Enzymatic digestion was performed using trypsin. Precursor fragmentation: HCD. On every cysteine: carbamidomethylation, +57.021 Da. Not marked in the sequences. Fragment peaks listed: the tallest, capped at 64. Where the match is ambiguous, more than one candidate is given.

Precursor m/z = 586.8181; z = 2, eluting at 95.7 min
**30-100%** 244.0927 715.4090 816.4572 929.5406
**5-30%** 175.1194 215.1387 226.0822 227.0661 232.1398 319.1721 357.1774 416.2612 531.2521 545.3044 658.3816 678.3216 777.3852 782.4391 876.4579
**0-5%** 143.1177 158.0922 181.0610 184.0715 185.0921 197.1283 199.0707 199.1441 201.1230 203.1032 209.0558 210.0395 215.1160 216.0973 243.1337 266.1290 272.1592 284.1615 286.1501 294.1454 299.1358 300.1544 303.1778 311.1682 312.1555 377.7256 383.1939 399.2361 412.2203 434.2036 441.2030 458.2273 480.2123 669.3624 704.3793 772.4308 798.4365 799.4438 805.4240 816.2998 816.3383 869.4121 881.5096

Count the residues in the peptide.
Peptide length = 11 residues.

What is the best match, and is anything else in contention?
{"DQITGIELAGR": 0.99}

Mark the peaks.
y8 at 816.4572; b2 at 244.0927; y7 at 715.4090; y9 at 929.5406; y5 at 545.3044; b2-NH3 at 227.0661; y4 at 416.2612; y6 at 658.3816; b2-H2O at 226.0822; b3 at 357.1774; internal-IT at 215.1387; y1 at 175.1194; y2 at 232.1398; a2 at 216.0973; y3 at 303.1778; b4 at 458.2273; internal-GIE at 300.1544; y3-NH3 at 286.1501; y2-NH3 at 215.1160; y1-NH3 at 158.0922; internal-IE at 243.1337; internal-IT-H2O at 197.1283; y4-NH3 at 399.2361; internal-ITG at 272.1592

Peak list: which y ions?
y1, y2, y3, y4, y5, y6, y7, y8 and y9.

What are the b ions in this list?
b2, b3 and b4.